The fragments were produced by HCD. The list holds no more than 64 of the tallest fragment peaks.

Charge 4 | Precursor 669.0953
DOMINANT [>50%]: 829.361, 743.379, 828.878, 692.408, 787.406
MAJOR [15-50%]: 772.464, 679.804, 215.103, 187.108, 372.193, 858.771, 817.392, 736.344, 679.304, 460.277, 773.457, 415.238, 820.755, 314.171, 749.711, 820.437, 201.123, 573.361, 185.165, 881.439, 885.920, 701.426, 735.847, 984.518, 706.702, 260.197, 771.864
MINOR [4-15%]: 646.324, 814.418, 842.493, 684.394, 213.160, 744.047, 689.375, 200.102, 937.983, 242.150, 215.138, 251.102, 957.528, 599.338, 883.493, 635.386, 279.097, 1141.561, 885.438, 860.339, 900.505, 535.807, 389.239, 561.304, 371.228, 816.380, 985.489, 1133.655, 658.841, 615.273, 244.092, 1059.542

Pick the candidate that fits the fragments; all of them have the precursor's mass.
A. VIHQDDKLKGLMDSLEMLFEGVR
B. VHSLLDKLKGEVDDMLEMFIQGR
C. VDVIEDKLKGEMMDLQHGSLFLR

(C)

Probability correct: 99%
Fragment annotation: a2 at 187.108, b2 at 215.103, b3 at 314.171, y7++ at 415.238, y9++ at 535.807, y5 at 635.386, y11++ at 658.841, y6 at 692.408, y18+++ at 706.702, y19+++ at 749.711, y20+++ at 787.406, y14++ at 817.392, y21+++ at 820.437, y22+++ at 858.771, y15++ at 881.439, y16++ at 937.983, y8 at 957.528, y18++ at 1059.542